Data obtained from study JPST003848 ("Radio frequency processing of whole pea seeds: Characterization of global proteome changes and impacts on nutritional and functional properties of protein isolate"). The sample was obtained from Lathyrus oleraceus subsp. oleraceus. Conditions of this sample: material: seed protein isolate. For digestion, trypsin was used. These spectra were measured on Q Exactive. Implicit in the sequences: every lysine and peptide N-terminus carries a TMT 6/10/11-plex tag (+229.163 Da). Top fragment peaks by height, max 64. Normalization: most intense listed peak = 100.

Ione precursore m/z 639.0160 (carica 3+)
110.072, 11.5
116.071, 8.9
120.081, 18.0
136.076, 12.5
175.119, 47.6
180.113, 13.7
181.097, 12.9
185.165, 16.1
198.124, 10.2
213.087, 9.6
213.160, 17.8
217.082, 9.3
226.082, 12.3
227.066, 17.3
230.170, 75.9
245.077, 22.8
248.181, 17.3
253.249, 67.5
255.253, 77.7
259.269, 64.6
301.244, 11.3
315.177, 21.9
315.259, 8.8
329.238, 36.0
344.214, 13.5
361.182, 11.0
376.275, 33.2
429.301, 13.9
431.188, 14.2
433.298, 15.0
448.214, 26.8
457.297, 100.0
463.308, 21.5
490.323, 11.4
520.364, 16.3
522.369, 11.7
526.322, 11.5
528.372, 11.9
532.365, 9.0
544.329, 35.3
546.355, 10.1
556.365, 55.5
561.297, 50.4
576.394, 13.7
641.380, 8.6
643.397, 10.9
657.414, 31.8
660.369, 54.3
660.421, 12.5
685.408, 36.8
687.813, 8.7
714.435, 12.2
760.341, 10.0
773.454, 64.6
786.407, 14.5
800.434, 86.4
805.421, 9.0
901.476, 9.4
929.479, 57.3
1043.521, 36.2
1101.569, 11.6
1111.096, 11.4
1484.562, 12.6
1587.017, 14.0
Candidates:
  VQVEDENVLVISGER, 0.99
Modified residues: only the fixed ones
Precursor error: +0.0 ppm
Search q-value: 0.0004
Precursor neutral mass: 1914.026 Da
Residues the ladder does not order: G13-E14
Peaks accounted for:
mz,ion
175.119,y1
181.097,y3^2
185.165,internal VL-28
213.160,internal VL
217.082,internal ED-28
227.066,internal ED-18
230.170,cleaved tag
245.077,internal ED
301.244,a1
329.238,b1
361.182,y3
429.301,a2
431.188,y4-17
448.214,y4
457.297,b2
528.372,a3
556.365,b3
561.297,y5
657.414,a4
660.369,y6
685.408,b4
773.454,y7
800.434,b5
929.479,b6
1043.521,b7